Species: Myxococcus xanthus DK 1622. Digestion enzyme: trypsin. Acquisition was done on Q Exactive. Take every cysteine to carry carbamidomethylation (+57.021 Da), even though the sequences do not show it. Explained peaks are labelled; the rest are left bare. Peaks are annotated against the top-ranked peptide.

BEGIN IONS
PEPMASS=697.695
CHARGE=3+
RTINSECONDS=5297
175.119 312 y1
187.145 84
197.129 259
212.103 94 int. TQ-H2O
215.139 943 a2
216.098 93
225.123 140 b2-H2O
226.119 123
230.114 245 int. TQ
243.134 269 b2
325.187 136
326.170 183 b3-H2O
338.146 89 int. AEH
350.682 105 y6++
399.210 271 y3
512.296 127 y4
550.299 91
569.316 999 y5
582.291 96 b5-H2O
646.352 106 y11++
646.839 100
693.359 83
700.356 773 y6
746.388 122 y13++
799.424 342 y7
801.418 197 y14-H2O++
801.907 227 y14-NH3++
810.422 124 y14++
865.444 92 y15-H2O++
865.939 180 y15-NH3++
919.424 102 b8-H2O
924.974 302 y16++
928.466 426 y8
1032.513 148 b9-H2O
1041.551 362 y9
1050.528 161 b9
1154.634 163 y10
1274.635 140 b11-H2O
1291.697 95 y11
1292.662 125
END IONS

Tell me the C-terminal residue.
Arginine (R)

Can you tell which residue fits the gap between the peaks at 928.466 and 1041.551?
The interval measures 113.085 and matches leucine or isoleucine (L/I), residue mass 113.084.

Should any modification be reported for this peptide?
The answer is no.

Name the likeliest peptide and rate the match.
ELTQQAEHLLEVMGLSHR
Confidence: 0.99